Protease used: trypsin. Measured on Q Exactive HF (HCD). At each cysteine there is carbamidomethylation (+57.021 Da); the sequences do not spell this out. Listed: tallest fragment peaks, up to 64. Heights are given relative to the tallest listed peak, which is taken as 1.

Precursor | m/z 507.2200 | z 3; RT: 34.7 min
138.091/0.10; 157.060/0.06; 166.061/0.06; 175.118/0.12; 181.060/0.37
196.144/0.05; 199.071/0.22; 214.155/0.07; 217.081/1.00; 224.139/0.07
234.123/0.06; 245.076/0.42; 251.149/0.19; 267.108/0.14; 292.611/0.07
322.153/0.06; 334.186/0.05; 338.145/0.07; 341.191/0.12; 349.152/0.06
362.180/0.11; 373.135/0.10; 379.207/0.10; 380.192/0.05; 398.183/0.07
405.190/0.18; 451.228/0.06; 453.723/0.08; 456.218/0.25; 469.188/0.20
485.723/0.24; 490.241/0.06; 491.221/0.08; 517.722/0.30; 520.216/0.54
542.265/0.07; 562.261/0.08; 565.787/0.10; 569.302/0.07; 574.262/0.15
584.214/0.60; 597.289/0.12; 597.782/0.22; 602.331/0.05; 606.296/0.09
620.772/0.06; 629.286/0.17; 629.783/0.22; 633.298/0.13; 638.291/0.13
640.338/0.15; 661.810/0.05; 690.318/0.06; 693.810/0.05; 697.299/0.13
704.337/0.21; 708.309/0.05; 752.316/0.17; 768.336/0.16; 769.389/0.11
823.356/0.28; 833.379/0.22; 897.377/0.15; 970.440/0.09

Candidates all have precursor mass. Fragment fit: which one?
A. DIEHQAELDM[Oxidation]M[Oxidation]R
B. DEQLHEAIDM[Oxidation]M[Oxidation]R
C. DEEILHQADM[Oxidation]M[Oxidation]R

B, namely DEQLHEAIDM[Oxidation]M[Oxidation]R. Matching b and y ions: 9 for A, 16 for B and 7 for C.

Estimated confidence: high, 99%
Peak labels: 175.118 is y1, 217.081 is a2, 245.076 is b2, 251.149 is internal LH, 267.108 is internal HE, 292.611 is y4 2+, 322.153 is y2, 338.145 is internal HEA, 349.152 is y5 2+, 362.180 is internal LHE-H2O, 373.135 is b3, 379.207 is internal QLH, 380.192 is internal LHE, 405.190 is y3-CH4SO, 451.228 is internal LHEA, 469.188 is y3, 485.723 is y8-CH4SO 2+, 517.722 is y8 2+, 520.216 is y4-CH4SO, 542.265 is y9-CH4SO 2+, 574.262 is y9 2+, 584.214 is y4, 606.296 is y10-CH4SO 2+, 629.286 is y10-H2O 2+, 629.783 is y10-NH3 2+, 633.298 is y5-CH4SO, 638.291 is y10 2+, 693.810 is y11-H2O 2+, 697.299 is y5, 704.337 is y6-CH4SO, 752.316 is b6, 768.336 is y6, 823.356 is b7, 833.379 is y7-CH4SO, 897.377 is y7, 970.440 is y8-CH4SO